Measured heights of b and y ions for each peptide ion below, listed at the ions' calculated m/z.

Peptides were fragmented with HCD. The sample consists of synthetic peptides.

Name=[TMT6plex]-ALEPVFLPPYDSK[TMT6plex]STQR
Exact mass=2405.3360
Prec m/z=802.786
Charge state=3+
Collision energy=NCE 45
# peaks
{175.119, 11} = y1
{301.207, 45} = b1
{303.178, 3} = y2
{404.225, 2} = y3
{414.291, 39} = b2
{468.277, 7} = y6++
{491.257, 3} = y4
{543.334, 100} = b3
{640.387, 29} = b4
{655.849, 6} = y9++
{704.375, 5} = y10++
{739.455, 41} = b5
{886.524, 12} = b6
{935.547, 17} = y6
{1050.574, 2} = y7
{1213.637, 2} = y8
{1310.690, 9} = y9
{1407.743, 10} = y10
$$$$

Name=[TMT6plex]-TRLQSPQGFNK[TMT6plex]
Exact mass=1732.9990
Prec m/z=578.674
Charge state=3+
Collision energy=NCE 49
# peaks
{244.163, 73} = b2++
{300.705, 12} = b3++
{331.218, 38} = b1
{364.734, 21} = b4++
{376.276, 100} = y1
{408.250, 16} = b5++
{456.777, 14} = b6++
{487.319, 29} = b2
{490.319, 95} = y2
{520.806, 36} = b7++
{549.317, 18} = b8++
{600.403, 55} = b3
{622.851, 4} = b9++
{637.387, 27} = y3
{679.873, 4} = b10++
{694.409, 62} = y4
{728.462, 11} = b4
{815.494, 9} = b5
{822.467, 5} = y5
{912.546, 4} = b6
{919.520, 11} = y6
{1006.552, 4} = y7
{1040.605, 4} = b7
{1097.626, 5} = b8
$$$$

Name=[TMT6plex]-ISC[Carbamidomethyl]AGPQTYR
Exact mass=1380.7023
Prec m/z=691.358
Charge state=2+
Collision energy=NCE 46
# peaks
{175.119, 75} = y1
{338.182, 22} = y2
{343.254, 42} = b1
{430.286, 30} = b2
{439.230, 9} = y3
{567.289, 2} = y4
{590.317, 63} = b3
{661.354, 43} = b4
{664.341, 11} = y5
{718.376, 100} = b5
{721.363, 14} = y6
{792.400, 10} = y7
{815.428, 2} = b6
{943.487, 6} = b7
{952.431, 5} = y8
{1039.463, 19} = y9
$$$$

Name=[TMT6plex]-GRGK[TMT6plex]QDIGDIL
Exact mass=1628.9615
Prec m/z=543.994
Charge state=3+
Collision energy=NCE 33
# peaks
{132.102, 20} = y1
{550.832, 60} = b6++
{693.399, 100} = b9++
{749.941, 20} = b10++
$$$$